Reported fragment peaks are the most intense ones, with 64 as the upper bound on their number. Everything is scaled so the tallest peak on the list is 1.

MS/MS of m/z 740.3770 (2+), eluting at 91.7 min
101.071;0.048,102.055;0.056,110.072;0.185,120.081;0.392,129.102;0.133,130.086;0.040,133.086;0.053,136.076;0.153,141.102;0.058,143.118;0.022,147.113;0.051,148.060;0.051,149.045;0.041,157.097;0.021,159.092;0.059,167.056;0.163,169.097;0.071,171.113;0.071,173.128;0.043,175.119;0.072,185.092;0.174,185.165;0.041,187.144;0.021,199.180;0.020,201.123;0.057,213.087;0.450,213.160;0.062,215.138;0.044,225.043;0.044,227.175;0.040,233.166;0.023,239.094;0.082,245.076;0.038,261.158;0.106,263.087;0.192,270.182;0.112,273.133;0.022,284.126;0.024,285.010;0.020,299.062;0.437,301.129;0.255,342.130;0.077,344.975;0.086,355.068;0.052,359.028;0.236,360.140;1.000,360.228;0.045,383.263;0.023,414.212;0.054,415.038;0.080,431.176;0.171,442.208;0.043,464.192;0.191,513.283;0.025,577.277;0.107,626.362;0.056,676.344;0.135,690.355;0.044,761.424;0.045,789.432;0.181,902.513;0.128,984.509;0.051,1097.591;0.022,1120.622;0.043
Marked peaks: y1 +E (148.060); y2 +D (263.087); y3 +P (360.140); y4 +A (431.176); b2 +YH (301.129); b3 +Y (464.192); b4 +L (577.277); b5 +V (676.344); b6 +L (789.432); b7 +L (902.513); b9 +FA (1120.622); y2-H2O (245.076); y3-H2O (342.130); a2 (273.133); internal-AP-CO (141.102); internal-AP (169.097); internal-PD-CO (185.092); internal-LV-CO (185.165); internal-LL-CO (199.180); internal-PD (213.087); internal-LV (213.160); internal-LL (227.175); internal-LF-CO (233.166); internal-LF (261.158); internal-APD (284.126); internal-HYL (414.212); internal-HYLV (513.283); Imm-E (102.055); Imm-H (110.072); Imm-F (120.081); Imm-Y (136.076)
Candidate peptides: {"YHYLVLLFAPDE": "99%"}
Chemical formula: C73H102N14O19
Mass error: -3.5 ppm
Explained intensity: 65%
Cleavages seen: 10 of 11
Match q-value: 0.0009
Precursor neutral mass: 1478.739 Da
Order taken from the database: Y1-H2

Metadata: The sample material stems from Drosophila melanogaster. Enzyme: trypsin. Setup: Q Exactive, HCD.